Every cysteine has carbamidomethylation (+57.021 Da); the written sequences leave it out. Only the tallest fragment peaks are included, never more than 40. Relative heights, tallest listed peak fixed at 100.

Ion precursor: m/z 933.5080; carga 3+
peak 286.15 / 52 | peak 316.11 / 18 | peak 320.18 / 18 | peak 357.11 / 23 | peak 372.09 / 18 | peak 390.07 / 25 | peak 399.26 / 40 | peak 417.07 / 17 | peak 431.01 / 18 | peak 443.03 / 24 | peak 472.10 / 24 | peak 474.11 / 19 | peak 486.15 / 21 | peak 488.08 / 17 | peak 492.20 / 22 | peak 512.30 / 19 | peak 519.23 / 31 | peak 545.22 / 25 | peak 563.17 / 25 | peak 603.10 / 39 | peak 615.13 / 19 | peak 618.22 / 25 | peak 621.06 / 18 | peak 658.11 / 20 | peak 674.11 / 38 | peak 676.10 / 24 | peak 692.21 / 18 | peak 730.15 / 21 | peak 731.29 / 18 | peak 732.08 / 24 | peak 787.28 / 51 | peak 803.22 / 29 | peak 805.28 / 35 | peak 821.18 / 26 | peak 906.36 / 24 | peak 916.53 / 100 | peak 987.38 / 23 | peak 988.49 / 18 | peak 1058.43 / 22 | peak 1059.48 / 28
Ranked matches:
1. TAILIDDIIDTAGTITLAANALVEN[+0.9840]GAK	0.85
Modifications: deamidation on N25
Error: +2.2 ppm
Cleavages seen: 9 of 27
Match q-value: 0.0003
From protein: Ribose-phosphate pyrophosphokinase (prs, P14193)
Taxon: Bacillus subtilis
Residues the ladder does not order: T1-I3, D6-L17, N20-L22, N25-K28
Fragment assignments:
peak 286.15 / 52 "b3" | peak 316.11 / 18 "none" | peak 320.18 / 18 "none" | peak 357.11 / 23 "none" | peak 372.09 / 18 "none" | peak 390.07 / 25 "y4" | peak 399.26 / 40 "b4" | peak 417.07 / 17 "none" | peak 431.01 / 18 "none" | peak 443.03 / 24 "none" | peak 472.10 / 24 "none" | peak 474.11 / 19 "none" | peak 486.15 / 21 "none" | peak 488.08 / 17 "none" | peak 492.20 / 22 "none" | peak 512.30 / 19 "b5" | peak 519.23 / 31 "y5" | peak 545.22 / 25 "none" | peak 563.17 / 25 "none" | peak 603.10 / 39 "none" | peak 615.13 / 19 "none" | peak 618.22 / 25 "y6" | peak 621.06 / 18 "none" | peak 658.11 / 20 "none" | peak 674.11 / 38 "none" | peak 676.10 / 24 "none" | peak 692.21 / 18 "none" | peak 730.15 / 21 "none" | peak 731.29 / 18 "none" | peak 732.08 / 24 "none" | peak 787.28 / 51 "none" | peak 803.22 / 29 "none" | peak 805.28 / 35 "b16-H2O++" | peak 821.18 / 26 "none" | peak 906.36 / 24 "b18++" | peak 916.53 / 100 "y9" | peak 987.38 / 23 "y10" | peak 988.49 / 18 "y10 M+1" | peak 1058.43 / 22 "y11" | peak 1059.48 / 28 "none"

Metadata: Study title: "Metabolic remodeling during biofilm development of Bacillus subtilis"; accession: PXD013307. Source organism: Bacillus subtilis subsp. subtilis NCIB 3610 = ATCC 6051 = DSM 10. Time-resolved study of metabolic remodeling during pellicle biofilm development in Bacillus subtilis, combining metabolomics, transcriptomics and proteomics. Biofilm cells were sampled at time points from 8 to 32 hours of growth; these runs are proteomic analyses of late biofilm time points. Recorded for this sample: strain: NCIB 3610; material: pellicle biofilm cells; time: 32 h. The enzyme used for digestion was trypsin. Peptides were fragmented with HCD. Fragment tolerance: 0.5 m/z.